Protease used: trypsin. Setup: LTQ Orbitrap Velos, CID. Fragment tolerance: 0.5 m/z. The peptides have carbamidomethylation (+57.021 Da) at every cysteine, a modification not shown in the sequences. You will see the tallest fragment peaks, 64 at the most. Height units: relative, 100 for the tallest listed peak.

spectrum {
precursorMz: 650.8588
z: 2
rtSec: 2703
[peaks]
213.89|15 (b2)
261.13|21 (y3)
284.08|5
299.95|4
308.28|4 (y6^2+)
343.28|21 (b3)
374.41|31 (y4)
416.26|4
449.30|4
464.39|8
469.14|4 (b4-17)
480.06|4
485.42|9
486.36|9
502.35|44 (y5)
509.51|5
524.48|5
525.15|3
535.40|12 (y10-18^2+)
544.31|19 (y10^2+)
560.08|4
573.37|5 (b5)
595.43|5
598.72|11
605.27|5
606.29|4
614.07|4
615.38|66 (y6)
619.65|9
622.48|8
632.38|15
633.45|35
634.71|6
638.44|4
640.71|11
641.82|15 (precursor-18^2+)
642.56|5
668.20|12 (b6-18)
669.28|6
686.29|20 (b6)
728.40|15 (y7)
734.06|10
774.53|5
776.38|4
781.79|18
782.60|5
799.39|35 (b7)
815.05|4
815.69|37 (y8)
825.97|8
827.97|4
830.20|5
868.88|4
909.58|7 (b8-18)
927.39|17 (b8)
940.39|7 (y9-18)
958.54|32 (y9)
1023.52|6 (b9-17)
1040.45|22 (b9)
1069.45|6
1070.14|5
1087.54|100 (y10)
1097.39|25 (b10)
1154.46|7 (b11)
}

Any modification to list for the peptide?
Yes, this peptide carries methylation on E4.

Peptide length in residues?
12 residues.

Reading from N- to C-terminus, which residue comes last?
Lysine (K).

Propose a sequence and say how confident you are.
NVEE[Methyl]SLLQLGGK (90%)

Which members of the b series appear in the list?
b2, b3, b5, b6, b7, b8, b9, b10 and b11.

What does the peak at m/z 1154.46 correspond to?
m/z 1154.46 is b11: the first 11 residues (NVEESLLQLGG), charge 1+.